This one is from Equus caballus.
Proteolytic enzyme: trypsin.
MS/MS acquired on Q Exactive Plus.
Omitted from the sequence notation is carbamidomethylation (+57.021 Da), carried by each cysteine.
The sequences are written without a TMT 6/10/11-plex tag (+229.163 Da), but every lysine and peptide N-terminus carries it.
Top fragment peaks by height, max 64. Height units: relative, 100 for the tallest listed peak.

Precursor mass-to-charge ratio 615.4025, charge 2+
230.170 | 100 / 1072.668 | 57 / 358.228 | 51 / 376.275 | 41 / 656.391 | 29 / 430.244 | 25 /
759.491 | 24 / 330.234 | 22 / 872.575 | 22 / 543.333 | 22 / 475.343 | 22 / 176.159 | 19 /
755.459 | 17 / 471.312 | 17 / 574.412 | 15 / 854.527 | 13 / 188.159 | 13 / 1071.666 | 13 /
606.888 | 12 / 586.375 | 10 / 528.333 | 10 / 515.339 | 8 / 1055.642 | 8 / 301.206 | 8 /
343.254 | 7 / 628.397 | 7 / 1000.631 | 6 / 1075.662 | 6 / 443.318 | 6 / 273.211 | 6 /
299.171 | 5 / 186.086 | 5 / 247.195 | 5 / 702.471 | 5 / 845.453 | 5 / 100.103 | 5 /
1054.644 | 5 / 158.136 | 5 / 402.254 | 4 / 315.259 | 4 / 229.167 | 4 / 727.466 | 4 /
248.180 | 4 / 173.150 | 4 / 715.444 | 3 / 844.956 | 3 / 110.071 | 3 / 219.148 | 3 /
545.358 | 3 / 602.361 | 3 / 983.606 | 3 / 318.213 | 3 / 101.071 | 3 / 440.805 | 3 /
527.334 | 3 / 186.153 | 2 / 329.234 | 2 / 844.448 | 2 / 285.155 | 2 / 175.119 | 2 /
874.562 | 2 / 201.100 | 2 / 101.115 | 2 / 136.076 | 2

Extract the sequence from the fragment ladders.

Converting the precursor at m/z 615.4025 (2+) to neutral mass gives 1228.790 Da.

Start at 19.018 (water plus a proton) and follow the y series from the C-terminus:
y1 376.275: +357.257 = K(+229.16)
y2 475.343: +99.068 = V
y3 574.412: +99.069 = V
y4 702.471: +128.059 = Q
y5 759.491: +57.020 = G
y6 872.575: +113.084 = L/I
Step from the last y ion to MH+: 357.22 = Q with the terminal +229.16

The b-ion series, read from the N-terminus, with a start of 1.007 (one proton):
b1 358.228: +357.221 = Q with the terminal +229.16
b2 471.312: +113.084 = L/I
b3 528.333: +57.021 = G
b4 656.391: +128.058 = Q
b5 755.459: +99.068 = V
b6 854.527: +99.068 = V
Gap between the last b ion and the whole peptide (MH+, less water): 357.26 = K(+229.16)

The matched peptide is QLGQVVK, calculated mass 1228.791 Da. These steps cannot tell L from I.

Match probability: 99%
Ion assignments: 101.071 (Imm-Q), 186.086 (int GQ), 230.170 (cleaved tag), 285.155 (int GQV), 299.171 (int LGQ), 330.234 (a1), 358.228 (b1), 376.275 (y1), 443.318 (a2), 471.312 (b2), 475.343 (y2), 528.333 (b3), 574.412 (y3), 606.888 (prec-NH3^2), 628.397 (a4), 656.391 (b4), 702.471 (y4), 727.466 (a5), 755.459 (b5), 759.491 (y5), 854.527 (b6), 872.575 (y6)